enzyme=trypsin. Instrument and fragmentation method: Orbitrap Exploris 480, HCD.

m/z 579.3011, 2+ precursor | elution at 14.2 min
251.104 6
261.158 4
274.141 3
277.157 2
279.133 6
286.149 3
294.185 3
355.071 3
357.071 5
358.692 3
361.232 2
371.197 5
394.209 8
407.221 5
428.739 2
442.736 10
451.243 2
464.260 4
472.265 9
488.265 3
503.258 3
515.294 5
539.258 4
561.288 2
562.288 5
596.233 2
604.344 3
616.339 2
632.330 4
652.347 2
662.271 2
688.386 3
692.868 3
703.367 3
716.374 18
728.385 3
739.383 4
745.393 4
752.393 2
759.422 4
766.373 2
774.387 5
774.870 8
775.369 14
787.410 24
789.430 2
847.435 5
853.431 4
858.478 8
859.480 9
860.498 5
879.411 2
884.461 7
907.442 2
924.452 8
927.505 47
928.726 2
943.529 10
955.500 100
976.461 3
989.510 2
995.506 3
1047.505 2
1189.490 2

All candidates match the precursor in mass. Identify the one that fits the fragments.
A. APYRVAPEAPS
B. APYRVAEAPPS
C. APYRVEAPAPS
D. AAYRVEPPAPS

Candidate C: APYRVEAPAPS. Matched fragment ions of the b and y series: 6 for A, 6 for B, 11 for C and 7 for D.

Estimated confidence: 99%
What each peak is:
* 274.141 = y3
* 358.692 = b6++
* 371.197 = y4
* 394.209 = b7++
* 442.736 = b8++
* 488.265 = b4
* 716.374 = b6
* 759.422 = a7
* 787.410 = b7
* 884.461 = b8
* 927.505 = a9
* 955.500 = b9
* 989.510 = y9